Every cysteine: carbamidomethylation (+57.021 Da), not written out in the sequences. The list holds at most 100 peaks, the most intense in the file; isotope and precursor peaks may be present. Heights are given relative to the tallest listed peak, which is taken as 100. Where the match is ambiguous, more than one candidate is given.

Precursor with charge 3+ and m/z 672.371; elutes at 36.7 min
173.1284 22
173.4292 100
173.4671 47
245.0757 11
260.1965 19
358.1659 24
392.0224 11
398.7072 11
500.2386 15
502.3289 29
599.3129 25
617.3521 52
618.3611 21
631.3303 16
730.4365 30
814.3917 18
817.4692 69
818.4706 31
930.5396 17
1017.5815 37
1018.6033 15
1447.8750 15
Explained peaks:
- 260.1965: y2
- 502.3289: y4
- 617.3521: y5
- 730.4365: y6
- 817.4692: y7
- 930.5396: y8
- 1017.5815: y9
- 500.2386: b5
- 599.3129: b6
- 814.3917: b8
- 245.0757: N[Deamidated]E internal
- 618.3611: y5 13C
- 818.4706: y7 13C
Peptide candidates:
- AGIEEVSQLASLSLN[Deamidated]ELLK (98%)
Modified residues: deamidation on N15 | Matched intensity: 59% | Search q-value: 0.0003 | Organism: Fusobacterium nucleatum | Observed mass: 2014.091 Da

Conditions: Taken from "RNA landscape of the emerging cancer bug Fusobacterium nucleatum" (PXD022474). The sample derives from Fusobacterium nucleatum subsp. nucleatum ATCC 23726. Proteolysis was carried out with trypsin. MS instrument: Orbitrap Fusion | fragmentation: HCD.